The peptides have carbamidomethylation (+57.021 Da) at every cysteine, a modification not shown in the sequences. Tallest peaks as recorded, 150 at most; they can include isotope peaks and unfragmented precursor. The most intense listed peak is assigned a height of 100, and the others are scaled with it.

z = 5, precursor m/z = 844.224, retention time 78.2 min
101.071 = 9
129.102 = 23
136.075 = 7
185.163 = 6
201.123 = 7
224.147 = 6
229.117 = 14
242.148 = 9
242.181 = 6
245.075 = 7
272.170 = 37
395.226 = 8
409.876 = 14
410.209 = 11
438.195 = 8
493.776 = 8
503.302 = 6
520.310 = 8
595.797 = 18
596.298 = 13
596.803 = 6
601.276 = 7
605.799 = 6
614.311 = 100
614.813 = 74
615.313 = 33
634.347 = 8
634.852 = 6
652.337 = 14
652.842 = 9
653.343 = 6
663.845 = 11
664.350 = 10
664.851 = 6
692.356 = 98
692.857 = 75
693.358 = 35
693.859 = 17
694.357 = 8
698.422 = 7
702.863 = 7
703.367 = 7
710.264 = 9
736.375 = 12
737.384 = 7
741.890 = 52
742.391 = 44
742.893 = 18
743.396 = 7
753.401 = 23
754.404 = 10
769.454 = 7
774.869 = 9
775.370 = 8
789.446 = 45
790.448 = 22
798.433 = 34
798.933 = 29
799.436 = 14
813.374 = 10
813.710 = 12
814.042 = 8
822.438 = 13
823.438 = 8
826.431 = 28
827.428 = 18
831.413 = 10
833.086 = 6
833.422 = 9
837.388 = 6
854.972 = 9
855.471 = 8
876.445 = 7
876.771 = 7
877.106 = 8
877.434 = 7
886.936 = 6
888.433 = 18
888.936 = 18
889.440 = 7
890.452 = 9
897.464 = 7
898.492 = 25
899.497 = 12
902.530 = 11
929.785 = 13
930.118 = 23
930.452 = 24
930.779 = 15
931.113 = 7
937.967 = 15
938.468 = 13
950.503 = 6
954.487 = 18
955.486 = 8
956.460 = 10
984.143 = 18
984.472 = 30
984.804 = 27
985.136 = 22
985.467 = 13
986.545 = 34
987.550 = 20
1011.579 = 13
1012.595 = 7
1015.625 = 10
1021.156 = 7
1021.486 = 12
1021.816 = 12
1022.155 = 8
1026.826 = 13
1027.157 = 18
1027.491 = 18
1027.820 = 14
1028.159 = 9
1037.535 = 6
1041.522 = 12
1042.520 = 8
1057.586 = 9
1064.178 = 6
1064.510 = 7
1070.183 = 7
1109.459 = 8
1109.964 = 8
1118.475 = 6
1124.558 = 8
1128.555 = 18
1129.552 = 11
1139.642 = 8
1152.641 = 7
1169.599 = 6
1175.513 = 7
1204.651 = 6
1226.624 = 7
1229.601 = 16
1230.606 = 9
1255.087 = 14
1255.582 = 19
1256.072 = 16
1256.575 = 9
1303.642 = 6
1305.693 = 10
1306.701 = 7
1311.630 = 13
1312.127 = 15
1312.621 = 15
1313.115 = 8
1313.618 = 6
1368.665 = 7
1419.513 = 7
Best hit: IKVSQAAAELQQYCMQNACKDALLVGVPAGSNPFREPR
Match probability: 0.90
Close rivals: nothing close
PTMs: only the fixed ones
Chemical formula: C181H294N54O56S3
Protein: Guanine nucleotide-binding protein G(I)/G(S)/G(O) subunit gamma-10 (GNG10, P50151)
Protein positions: 26-63
Taxon: Homo sapiens
Labelled peaks: 101.071 -> Imm-Q; 136.075 -> Imm-Y; 242.148 -> LQ internal; 242.181 -> b2; 272.170 -> y2; 409.876 -> y11^3+; 410.209 -> y11^3+ iso1; 605.799 -> y11-NH3^2+; 614.311 -> y11^2+; 614.813 -> y11^2+ iso1; 615.313 -> y11^2+ iso2; 634.347 -> b12^2+; 634.852 -> b12^2+ iso1; 663.845 -> y12^2+; 664.350 -> y12^2+ iso1; 664.851 -> y12^2+ iso2; 692.356 -> y13^2+; 692.857 -> y13^2+ iso1; 693.358 -> y13^2+ iso2; 693.859 -> y13^2+ iso3; 698.422 -> b7; 741.890 -> y14^2+; 742.391 -> y14^2+ iso1; 742.893 -> y14^2+ iso2; 743.396 -> y14^2+ iso3; 769.454 -> b8; 798.433 -> y15^2+; 798.933 -> y15^2+ iso1; 799.436 -> y15^2+ iso2; 813.374 -> b21^3+; 813.710 -> b21^3+ iso1; 814.042 -> b21^3+ iso2; 854.972 -> y16^2+; 855.471 -> y16^2+ iso1; 876.445 -> y24^3+; 897.464 -> y7-H2O; 898.492 -> b9; 899.497 -> b9 iso1; 929.785 -> y25^3+; 930.118 -> y25^3+ iso1; 930.452 -> y25^3+ iso2; 930.779 -> y25^3+ iso3; 984.143 -> y26^3+; 984.472 -> y26^3+ iso1; 984.804 -> y26^3+ iso2; 985.136 -> y26^3+ iso3; 1011.579 -> b10; 1026.826 -> y27^3+; 1027.157 -> y27^3+ iso1; 1027.491 -> y27^3+ iso2; 1027.820 -> y27^3+ iso3; 1041.522 -> y9-H2O; 1042.520 -> y9-H2O iso1; 1139.642 -> b11; 1255.087 -> b22^2+; 1255.582 -> b22^2+ iso1; 1311.630 -> b23^2+; 1312.127 -> b23^2+ iso1; 1312.621 -> b23^2+ iso2; 1313.115 -> b23^2+ iso3; 1368.665 -> y37^3+

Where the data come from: The biological source of the sample is Homo sapiens. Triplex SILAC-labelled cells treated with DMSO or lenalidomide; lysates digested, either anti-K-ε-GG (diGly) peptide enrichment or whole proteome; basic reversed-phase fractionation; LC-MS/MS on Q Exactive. Experimental condition: extract: whole proteome; method: triplex SILAC (light/medium/heavy), basic reversed-phase fractionation, Q Exactive; silac mix: light lenalidomide 1 uM, medium lenalidomide 10 uM, heavy DMSO; fraction: 22. Proteolytic enzyme: trypsin. The experiment used HCD for fragmentation.